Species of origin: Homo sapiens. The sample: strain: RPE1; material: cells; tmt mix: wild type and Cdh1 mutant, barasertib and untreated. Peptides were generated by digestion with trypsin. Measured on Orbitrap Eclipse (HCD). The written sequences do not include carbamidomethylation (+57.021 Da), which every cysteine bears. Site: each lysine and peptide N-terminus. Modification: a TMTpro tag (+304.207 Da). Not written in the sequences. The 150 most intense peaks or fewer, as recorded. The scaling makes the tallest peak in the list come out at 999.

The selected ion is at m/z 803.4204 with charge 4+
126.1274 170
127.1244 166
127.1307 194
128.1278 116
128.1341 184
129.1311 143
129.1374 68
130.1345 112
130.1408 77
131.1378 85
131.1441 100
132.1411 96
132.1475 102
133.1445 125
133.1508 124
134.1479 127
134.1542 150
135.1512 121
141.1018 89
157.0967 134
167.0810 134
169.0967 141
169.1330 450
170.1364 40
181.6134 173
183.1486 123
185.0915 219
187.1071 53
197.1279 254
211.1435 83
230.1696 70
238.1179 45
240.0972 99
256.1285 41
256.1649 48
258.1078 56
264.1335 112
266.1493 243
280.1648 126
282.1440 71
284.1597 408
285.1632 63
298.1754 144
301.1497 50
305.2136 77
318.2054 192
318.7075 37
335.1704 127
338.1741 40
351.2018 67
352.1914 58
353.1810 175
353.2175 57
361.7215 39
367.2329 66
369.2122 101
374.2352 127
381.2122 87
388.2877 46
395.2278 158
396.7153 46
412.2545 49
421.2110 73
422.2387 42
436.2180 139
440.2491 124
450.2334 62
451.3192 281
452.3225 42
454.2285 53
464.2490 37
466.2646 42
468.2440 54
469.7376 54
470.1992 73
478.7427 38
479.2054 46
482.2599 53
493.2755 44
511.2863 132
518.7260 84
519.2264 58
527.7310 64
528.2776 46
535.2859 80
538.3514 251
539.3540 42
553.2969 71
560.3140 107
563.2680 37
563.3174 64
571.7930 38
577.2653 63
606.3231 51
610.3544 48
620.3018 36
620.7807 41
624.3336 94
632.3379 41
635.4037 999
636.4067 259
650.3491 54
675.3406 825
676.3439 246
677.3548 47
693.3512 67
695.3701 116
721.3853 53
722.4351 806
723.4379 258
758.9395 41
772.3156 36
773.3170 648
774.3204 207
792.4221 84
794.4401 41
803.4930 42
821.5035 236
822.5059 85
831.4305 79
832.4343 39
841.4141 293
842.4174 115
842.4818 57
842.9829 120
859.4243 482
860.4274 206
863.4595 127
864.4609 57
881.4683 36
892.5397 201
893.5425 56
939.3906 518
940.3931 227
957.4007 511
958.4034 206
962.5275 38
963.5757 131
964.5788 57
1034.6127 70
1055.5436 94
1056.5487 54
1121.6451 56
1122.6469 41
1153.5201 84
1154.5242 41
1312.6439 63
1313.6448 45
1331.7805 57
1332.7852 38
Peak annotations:
m/z 451.3192: y1
m/z 538.3514: y2
m/z 635.4037: y3
m/z 318.2054: y3 2+
m/z 722.4351: y4
m/z 361.7215: y4 2+
m/z 821.5035: y5
m/z 892.5397: y6
m/z 963.5757: y7
m/z 1034.6127: y8
m/z 1121.6451: y9
m/z 1331.7805: y11
m/z 842.4818: y15 2+
m/z 773.3170: b3
m/z 957.4007: b5
m/z 1153.5201: b7
m/z 560.3140: b2-H3PO4
m/z 675.3406: b3-H3PO4
m/z 859.4243: b5-H3PO4
m/z 939.3906: b5-H2O
m/z 1055.5436: b7-H3PO4
m/z 141.1018: int. PA-CO
m/z 157.0967: int. PS-CO
m/z 167.0810: int. PS-H2O
m/z 169.0967: int. PA
m/z 169.1330: int. PV-CO
m/z 183.1486: int. PL-CO
m/z 185.0915: int. PS
m/z 187.1071: int. VS
m/z 197.1279: int. PV
m/z 211.1435: int. PL
m/z 238.1179: int. APS-H2O
m/z 256.1285: int. APS
m/z 264.1335: int. PSP-H2O
m/z 266.1493: int. PAP
m/z 280.1648: int. TVP-H2O
m/z 282.1440: int. PSP
m/z 284.1597: int. SPV
m/z 298.1754: int. TVP
m/z 301.1497: int. SAAA
m/z 353.1810: int. PAPS
m/z 369.2122: int. TVPA
m/z 381.2122: int. PSPV
m/z 395.2278: int. PSPL
m/z 440.2491: int. PLSAA
m/z 450.2334: int. PAPSP
m/z 468.2440: int. PSPVS
m/z 482.2599: int. PSPLS
m/z 511.2863: int. PLSAAA
m/z 553.2969: int. PSPLSA
m/z 563.3174: int. PAPSPL
m/z 305.2136: cleaved tag
m/z 126.1274: reporter
m/z 127.1244: reporter
m/z 127.1307: reporter
m/z 128.1278: reporter
m/z 128.1341: reporter
m/z 129.1311: reporter
m/z 129.1374: reporter
m/z 130.1345: reporter
m/z 130.1408: reporter
m/z 131.1378: reporter
m/z 131.1441: reporter
m/z 132.1411: reporter
m/z 132.1475: reporter
m/z 133.1445: reporter
m/z 133.1508: reporter
m/z 134.1479: reporter
m/z 134.1542: reporter
m/z 135.1512: reporter
m/z 170.1364: int. PV-CO M+1
m/z 285.1632: int. SPV M+1
m/z 318.7075: y3 2+ M+1
m/z 452.3225: y1 M+1
m/z 539.3540: y2 M+1
m/z 636.4067: y3 M+1
m/z 676.3439: b3-H3PO4 M+1
m/z 723.4379: y4 M+1
m/z 774.3204: b3 M+1
m/z 822.5059: y5 M+1
m/z 860.4274: b5-H3PO4 M+1
m/z 893.5425: y6 M+1
m/z 940.3931: b5-H2O M+1
m/z 958.4034: b5 M+1
m/z 964.5788: y7 M+1
m/z 1056.5487: b7-H3PO4 M+1
m/z 1122.6469: y9 M+1
m/z 1154.5242: b7 M+1
m/z 1332.7852: y11 M+1
Proposed peptide: S(+79.97)WDPSPVSSTVPAPSPLSAAAVSPSK - very high
Calculated mass: 3209.6507 Da | Matched intensity: 79% | From protein: Reticulon-4 (RTN4, Q9NQC3) | Residues: 107-132 | Species: Homo sapiens | Neutral mass: 3209.652 Da | Order taken from the database: S1-D3, P4-S5, P6-V7, S8-V11, P12-S15, P16-L17